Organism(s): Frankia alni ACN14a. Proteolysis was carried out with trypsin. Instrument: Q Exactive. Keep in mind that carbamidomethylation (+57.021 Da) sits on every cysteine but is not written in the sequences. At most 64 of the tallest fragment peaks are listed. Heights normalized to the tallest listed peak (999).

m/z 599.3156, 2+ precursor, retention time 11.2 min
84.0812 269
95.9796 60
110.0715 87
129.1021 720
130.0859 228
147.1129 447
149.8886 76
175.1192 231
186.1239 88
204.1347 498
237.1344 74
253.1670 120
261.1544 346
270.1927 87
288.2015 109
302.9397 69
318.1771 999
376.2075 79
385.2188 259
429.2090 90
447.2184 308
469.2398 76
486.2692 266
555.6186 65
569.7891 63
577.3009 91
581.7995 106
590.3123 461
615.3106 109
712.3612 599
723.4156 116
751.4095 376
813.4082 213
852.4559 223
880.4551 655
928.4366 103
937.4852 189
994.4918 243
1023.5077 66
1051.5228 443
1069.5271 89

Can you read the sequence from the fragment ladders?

The neutral mass of the precursor (m/z 599.3156, 2+) is 1196.617 Da.

y ladder, starting at 19.018 for water plus a proton, read from the C-terminus:
y1 147.1129: +128.0951 = K
y2 204.1347: +57.0218 = G
y3 261.1544: +57.0197 = G
y4 318.1771: +57.0227 = G
y5 447.2184: +129.0413 = E
y7 615.3106: +168.0922 = tentatively A + P, order unknown
y8 712.3612: +97.0506 = P
y9 813.4082: +101.0470 = T
y10 928.4366: +115.0284 = D
Beyond the last y ion, up to the whole peptide (MH+): 269.19 = tentatively L/I + R, order unknown

b fragments, read from the N-terminus, starting with one proton (1.007):
b2 270.1927: +269.1854 = tentatively L/I + R, order unknown
b3 385.2188: +115.0261 = D
b4 486.2692: +101.0504 = T
b(n) 751.4095: +265.1403 = tentatively H + K, order unknown
b(n) 880.4551: +129.0456 = E
b(n) 937.4852: +57.0301 = G
b(n) 994.4918: +57.0066 = G
b(n) 1051.5228: +57.0310 = G
From the last b ion to the whole peptide (MH+, less water): 128.09 = K

Combined: [269.1854 Da]DTP[168.0922 Da]EGGGK. These steps give only the mass of each gap.

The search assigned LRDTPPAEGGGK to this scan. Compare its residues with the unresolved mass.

LR accounts for the 269.1854 gap (calc. 269.185).
PA accounts for the 168.0922 gap (calc. 168.090).
The whole peptide comes to 1196.615 Da, against 1196.617 measured.

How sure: very high, 99%
Fragment assignments: imm(K-17) 84.0812 | y1-18 129.1021 | y1-17 130.0859 | y1 147.1129 | y2-18 186.1239 | y2 204.1347 | b2-17 253.1670 | y3 261.1544 | b2 270.1927 | y4 318.1771 | b7^2 376.2075 | b3 385.2188 | y5-18 429.2090 | y5 447.2184 | b9^2 469.2398 | b4 486.2692 | parent-18^2 590.3123 | y7 615.3106 | y8 712.3612 | a7 723.4156 | b7 751.4095 | y9 813.4082 | a8 852.4559 | b8 880.4551 | y10 928.4366 | b9 937.4852 | b10 994.4918 | b11 1051.5228